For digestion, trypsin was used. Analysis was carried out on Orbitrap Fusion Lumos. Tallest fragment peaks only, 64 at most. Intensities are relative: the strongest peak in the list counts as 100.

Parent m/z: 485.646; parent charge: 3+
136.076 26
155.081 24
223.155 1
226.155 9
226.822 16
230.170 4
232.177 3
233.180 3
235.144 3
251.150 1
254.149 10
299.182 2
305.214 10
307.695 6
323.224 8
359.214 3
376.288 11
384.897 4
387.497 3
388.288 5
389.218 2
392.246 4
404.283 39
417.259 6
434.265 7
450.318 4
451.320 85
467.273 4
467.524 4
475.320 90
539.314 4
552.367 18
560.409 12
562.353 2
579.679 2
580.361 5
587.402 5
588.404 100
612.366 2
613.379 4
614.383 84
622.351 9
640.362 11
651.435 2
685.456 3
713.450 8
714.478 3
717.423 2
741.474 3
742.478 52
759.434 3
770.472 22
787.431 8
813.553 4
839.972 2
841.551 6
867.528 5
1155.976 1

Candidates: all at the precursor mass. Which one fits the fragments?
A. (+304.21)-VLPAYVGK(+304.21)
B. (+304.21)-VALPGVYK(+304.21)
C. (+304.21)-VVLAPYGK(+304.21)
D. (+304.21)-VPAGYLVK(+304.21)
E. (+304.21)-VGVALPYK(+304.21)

B = (+304.21)-VALPGVYK(+304.21). How many b and y ions does each candidate match? 4 for A, 13 for B, 2 for C, 2 for D and 5 for E.

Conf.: confident, 99%
Explained peaks: 588.404 [b3] | 475.320 [b2] | 451.320 [y1] | 614.383 [y2] | 742.478 [b5] | 404.283 [b1] | 136.076 [immonium Y] | 155.081 [internal PG] | 770.472 [y4] | 560.409 [a3] | 376.288 [a1] | 254.149 [internal PGV] | 305.214 [whole tag] | 713.450 [y3] | 434.265 [y5^2] | 841.551 [b6] | 307.695 [y2^2] | 867.528 [y5] | 813.553 [a6] | 714.478 [a5] | 685.456 [b4] | 299.182 [y2-NH3^2]